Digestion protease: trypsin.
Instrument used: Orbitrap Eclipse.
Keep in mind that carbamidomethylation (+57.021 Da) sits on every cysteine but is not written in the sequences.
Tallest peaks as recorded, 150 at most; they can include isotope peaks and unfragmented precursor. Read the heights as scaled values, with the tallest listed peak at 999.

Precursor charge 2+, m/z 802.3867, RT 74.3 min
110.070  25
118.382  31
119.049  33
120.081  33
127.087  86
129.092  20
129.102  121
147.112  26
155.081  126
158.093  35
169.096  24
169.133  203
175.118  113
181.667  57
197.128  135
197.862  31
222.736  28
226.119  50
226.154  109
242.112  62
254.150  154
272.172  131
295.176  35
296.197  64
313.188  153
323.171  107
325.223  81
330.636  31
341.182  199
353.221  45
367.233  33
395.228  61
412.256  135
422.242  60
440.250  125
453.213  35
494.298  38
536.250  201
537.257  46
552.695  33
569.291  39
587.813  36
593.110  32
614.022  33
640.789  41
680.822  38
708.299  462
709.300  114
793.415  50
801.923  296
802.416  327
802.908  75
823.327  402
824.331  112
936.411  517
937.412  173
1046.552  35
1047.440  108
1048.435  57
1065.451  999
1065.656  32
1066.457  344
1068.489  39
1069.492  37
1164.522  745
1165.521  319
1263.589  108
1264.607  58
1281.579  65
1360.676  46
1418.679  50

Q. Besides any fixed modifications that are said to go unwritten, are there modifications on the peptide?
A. No, nothing to report.

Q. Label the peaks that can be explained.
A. 175.118 -> y1 +R, 536.250 -> y4 +EMT, 708.299 -> y6 +GD, 823.327 -> y7 +D, 936.411 -> y8 +L, 1065.451 -> y9 +E, 1164.522 -> y10 +V, 1263.589 -> y11 +V, 680.822 -> y12(2+) +P, 341.182 -> b4, 440.250 -> b5 +V, 158.093 -> y1-NH3, 1047.440 -> y9-H2O, 169.096 -> b2-H2O, 226.119 -> b3-H2O, 323.171 -> b4-H2O, 422.242 -> b5-H2O, 313.188 -> a4, 412.256 -> a5, 127.087 -> int GP-CO, 155.081 -> int GP, 169.133 -> int PV-CO, 197.128 -> int PV, 242.112 -> int SGP, 254.150 -> int GPV, 296.197 -> int PVV, 353.221 -> int GPVV, 537.257 -> y4+i, 709.300 -> y6+i, 824.331 -> y7+i, 937.412 -> y8+i, 1048.435 -> y9-H2O+i, 1066.457 -> y9+i, 1165.521 -> y10+i

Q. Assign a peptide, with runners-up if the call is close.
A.
  VSGPVVELDGDEMTR 0.99

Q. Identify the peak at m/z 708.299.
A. The signal at m/z 708.299 corresponds to y6, namely the last 6 residues (GDEMTR), charge 1+.

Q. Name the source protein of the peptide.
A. Isocitrate dehydrogenase [NADP] 1 (icd-1, P9WKL1), residues 9 to 23.

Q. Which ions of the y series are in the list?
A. y1, y4, y6, y7, y8, y9, y10, y11 and y12.